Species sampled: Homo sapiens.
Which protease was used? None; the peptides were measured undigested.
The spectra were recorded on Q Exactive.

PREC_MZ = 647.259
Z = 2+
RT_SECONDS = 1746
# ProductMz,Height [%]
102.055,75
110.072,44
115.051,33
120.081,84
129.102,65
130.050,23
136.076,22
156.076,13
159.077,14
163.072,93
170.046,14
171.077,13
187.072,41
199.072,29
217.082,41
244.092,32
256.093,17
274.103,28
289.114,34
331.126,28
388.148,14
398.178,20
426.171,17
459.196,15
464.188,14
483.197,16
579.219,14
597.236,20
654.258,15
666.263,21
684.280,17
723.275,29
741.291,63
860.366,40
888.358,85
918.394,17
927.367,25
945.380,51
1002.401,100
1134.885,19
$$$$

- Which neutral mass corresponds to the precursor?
  The value is 1292.503 Da, the product of (m/z − 1.00728) and 2.

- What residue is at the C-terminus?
  Glycine [G].

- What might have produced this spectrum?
  SGGSHGGGSGFGGESG, probability 0.99

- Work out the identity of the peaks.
  b13 = 1002.40, y2 = 163.07, b11 = 888.36, Imm-F = 120.08, Imm-E = 102.06, b10 = 741.29, b12 = 945.38, Imm-H = 110.07, int(ES) = 217.08, int(GE) = 187.07, a11 = 860.37, b4 = 289.11, int(GG) = 115.05, int(GGE) = 244.09, int(ES-H2O) = 199.07, b10-H2O = 723.28, y4-H2O = 331.13, y3-H2O = 274.10, b12-H2O = 927.37, b9-H2O = 666.26, a5 = 398.18, b8 = 597.24, b5 = 426.17, b6 = 483.20, int(GE-CO) = 159.08, b8-H2O = 579.22, y5-H2O = 388.15, b12-H2O++ = 464.19

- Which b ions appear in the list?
  b4, b5, b6, b8, b10, b11, b12 and b13.

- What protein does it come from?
  Keratin, type I cytoskeletal 9 (KRT9, P35527), residues 582 to 597.

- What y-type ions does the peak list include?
  y2.

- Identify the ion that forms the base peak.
  What appears at m/z 1002.401 is b13, namely the first 13 residues (SGGSHGGGSGFGG), charge 1+.